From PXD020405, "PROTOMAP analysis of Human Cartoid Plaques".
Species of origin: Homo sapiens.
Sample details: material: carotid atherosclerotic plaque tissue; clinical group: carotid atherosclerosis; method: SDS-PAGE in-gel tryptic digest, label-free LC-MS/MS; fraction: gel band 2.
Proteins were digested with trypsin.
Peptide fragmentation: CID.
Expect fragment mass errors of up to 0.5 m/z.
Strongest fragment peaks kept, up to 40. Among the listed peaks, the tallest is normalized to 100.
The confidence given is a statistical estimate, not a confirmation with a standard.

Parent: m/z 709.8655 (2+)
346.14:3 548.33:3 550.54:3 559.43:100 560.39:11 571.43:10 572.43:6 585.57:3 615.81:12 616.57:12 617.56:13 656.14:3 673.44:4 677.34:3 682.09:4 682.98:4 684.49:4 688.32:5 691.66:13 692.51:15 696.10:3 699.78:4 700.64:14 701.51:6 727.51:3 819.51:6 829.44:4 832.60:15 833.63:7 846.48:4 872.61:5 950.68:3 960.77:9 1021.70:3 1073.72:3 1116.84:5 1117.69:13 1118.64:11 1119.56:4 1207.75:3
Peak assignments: {"y8": 960.77, "y9": 1073.72, "b3": 346.14, "b10": 1116.84, "y5-NH3": 684.49, "b8-H2O": 829.44, "a8": 819.51}
Interpretation: [Acetyl]-DSTLTASEIRQR
Posterior probability: 99%
Modified residues: acetylation on the N-terminus
Molecular formula: C57H99N19O23
Calculated monoisotopic mass: 1417.7161 Da
Precursor error: +0.2 ppm
Share of listed intensity explained: 9%
Cleavages seen: 3 of 11
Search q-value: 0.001
Protein: Alanine--tRNA ligase, cytoplasmic (AARS1, P49588)
Organism: Homo sapiens
Residues the ladder does not order: D1-T3, T5-R10, Q11-R12